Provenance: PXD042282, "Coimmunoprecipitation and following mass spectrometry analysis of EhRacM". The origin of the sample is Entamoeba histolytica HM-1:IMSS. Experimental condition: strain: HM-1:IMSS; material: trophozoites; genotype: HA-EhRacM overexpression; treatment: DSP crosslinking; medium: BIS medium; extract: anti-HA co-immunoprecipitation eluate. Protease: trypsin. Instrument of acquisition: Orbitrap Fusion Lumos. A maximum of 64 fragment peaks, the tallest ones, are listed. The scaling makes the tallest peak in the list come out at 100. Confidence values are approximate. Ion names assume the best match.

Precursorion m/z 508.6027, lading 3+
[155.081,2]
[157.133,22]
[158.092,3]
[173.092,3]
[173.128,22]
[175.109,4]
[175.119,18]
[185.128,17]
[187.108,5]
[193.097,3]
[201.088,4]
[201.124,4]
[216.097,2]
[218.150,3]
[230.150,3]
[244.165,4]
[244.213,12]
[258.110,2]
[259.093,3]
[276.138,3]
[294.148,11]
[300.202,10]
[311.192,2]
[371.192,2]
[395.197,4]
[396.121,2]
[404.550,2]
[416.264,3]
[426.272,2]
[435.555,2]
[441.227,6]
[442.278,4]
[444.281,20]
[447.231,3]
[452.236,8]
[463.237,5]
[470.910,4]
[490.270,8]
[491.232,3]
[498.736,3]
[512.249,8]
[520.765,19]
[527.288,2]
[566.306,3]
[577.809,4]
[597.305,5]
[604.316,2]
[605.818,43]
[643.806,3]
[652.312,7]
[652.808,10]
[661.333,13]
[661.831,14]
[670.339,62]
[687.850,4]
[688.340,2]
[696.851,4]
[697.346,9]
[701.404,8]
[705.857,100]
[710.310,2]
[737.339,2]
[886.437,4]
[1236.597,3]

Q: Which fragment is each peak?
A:
157.133	a2
158.092	y1-NH3
173.092	internal AE-CO
175.119	y1
185.128	b2
201.088	internal AE
258.110	internal AEG
371.192	b4
416.264	y3
447.231	y11 3+
452.236	y7 2+
470.910	y12 3+
512.249	y8-NH3 2+
520.765	y8 2+
527.288	y4-H2O
597.305	y10-NH3 2+
605.818	y10 2+
661.333	y11-H2O 2+
661.831	y11-NH3 2+
670.339	y11 2+
696.851	y12-H2O 2+
697.346	y12-NH3 2+
701.404	y5
705.857	y12 2+
886.437	y7-NH3

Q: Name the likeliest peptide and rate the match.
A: IAEGIHSDREIQR (99%)